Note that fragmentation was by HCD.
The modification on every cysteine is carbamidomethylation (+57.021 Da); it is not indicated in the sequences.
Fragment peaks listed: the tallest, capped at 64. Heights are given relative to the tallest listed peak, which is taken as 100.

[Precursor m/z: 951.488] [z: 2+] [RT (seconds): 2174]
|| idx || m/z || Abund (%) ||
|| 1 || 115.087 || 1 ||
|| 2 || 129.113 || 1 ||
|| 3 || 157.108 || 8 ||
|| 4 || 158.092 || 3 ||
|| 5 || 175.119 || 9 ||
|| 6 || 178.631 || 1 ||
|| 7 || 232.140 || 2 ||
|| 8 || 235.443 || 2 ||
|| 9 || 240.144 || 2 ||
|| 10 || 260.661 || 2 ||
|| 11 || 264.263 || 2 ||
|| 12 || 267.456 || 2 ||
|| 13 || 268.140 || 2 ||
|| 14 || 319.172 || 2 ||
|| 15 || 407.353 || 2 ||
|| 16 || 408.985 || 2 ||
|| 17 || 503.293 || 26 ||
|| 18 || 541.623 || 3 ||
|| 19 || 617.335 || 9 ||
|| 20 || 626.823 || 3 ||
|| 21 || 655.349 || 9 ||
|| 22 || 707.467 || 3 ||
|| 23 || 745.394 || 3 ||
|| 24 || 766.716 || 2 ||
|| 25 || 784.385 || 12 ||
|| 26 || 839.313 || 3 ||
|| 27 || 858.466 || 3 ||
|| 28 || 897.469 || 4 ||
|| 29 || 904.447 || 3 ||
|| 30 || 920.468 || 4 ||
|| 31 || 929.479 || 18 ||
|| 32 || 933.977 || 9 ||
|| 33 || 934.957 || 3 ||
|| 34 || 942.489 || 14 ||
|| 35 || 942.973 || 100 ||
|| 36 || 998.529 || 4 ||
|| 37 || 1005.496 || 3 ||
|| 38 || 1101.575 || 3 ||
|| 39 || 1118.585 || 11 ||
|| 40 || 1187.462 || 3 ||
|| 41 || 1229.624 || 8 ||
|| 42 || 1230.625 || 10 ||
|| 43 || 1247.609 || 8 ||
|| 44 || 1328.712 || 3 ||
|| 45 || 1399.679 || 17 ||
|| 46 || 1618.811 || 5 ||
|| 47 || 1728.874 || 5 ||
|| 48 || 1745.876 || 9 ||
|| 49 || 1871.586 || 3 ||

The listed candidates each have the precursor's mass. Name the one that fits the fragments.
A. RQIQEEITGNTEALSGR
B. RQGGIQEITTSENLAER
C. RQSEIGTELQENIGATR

The peptide is RQIQEEITGNTEALSGR (A). In terms of matched b and y ions, the counts are 14 for A, 2 for B and 2 for C.

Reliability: 99%
Marked peaks: a_1 at 129.113, y_1-H2O at 157.108, y_1-NH3 at 158.092, y_1 at 175.119, y_2 at 232.140, b_2-NH3 at 268.140, y_3 at 319.172, y_5 at 503.293, b_11-H2O²⁺ at 626.823, b_5 at 655.349, b_6 at 784.385, b_7 at 897.469, y_9 at 904.447, p-H2O²⁺ at 942.489, p-NH3²⁺ at 942.973, b_8 at 998.529, y_10 at 1005.496, y_11 at 1118.585, y_12-H2O at 1229.624, y_12-H2O 13C at 1230.625, y_12 at 1247.609, b_12 at 1399.679, y_16 at 1745.876